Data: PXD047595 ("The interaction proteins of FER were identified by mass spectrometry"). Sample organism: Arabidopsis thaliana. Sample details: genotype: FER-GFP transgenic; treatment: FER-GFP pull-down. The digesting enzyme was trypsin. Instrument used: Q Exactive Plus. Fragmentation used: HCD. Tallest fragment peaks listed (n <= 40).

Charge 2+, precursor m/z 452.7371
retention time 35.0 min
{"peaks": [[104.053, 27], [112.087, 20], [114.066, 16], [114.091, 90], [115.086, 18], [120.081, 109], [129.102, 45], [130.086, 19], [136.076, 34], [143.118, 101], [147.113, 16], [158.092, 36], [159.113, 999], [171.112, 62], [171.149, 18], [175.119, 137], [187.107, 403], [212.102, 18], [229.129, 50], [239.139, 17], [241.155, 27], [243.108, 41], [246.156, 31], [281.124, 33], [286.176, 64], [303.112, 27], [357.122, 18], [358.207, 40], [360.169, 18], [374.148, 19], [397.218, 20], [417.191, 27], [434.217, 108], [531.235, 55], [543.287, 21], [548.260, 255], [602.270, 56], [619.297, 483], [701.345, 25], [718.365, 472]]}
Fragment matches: {"a2": 159.11, "y6": 619.30, "y7": 718.37, "b2": 187.11, "y5": 548.26, "y1": 175.12, "y4": 434.22, "internal VA-CO": 143.12, "b3": 286.18, "internal VA": 171.11, "y6-NH3": 602.27, "y5-NH3": 531.24, "y2-NH3": 229.13, "internal ANG": 243.11, "y1-NH3": 158.09, "y2": 246.16, "y4-NH3": 417.19, "internal NGM": 303.11, "M immonium": 104.05, "y7-NH3": 701.35, "R-NH3 immonium": 112.09, "internal ANGM": 374.15, "y3-NH3": 360.17}
Peptide matches:
* SVVANGMAR (almost certain)
Backbone bonds with an ion: 6 of 8; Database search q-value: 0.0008; Order not shown by the fragments: S1-V2, G6-M7